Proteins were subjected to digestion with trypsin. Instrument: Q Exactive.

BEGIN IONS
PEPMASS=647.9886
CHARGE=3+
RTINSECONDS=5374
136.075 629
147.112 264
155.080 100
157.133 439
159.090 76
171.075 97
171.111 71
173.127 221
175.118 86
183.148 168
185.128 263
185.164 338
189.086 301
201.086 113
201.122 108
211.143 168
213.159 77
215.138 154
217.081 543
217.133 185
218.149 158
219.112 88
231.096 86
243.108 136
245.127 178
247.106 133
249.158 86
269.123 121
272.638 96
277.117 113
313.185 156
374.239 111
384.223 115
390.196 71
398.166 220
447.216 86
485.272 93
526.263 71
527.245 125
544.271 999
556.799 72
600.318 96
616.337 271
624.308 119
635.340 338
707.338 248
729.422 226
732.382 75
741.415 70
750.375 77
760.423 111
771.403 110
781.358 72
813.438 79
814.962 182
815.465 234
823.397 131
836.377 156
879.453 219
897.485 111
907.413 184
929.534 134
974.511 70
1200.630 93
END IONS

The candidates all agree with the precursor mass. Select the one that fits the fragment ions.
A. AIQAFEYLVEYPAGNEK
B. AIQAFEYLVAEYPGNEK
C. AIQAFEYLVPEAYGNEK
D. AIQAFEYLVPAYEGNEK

B, sequence AIQAFEYLVAEYPGNEK. Matched fragment ions of the b and y series: 8 for A, 12 for B, 8 for C and 8 for D.

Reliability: 0.99
Fragment annotation:
mz,ion
544.271,y5
136.075,immonium Y
157.133,a2
147.112,y1
185.128,b2
707.338,y6
398.166,int(PGNE)
907.413,y8
836.377,y7
313.185,b3
823.397,b7
527.245,y5-NH3
269.123,int(PGN)
624.308,y16(3+)
384.223,b4
272.638,y5(2+)
447.216,y4
390.196,y3
526.263,y5-H2O
Likely interfering peptide: KYTEIPFMSILNQNLK (3+), giving y3 374.239, y5 616.337, b5 635.340, y6 729.422, b7 879.453, y8 929.534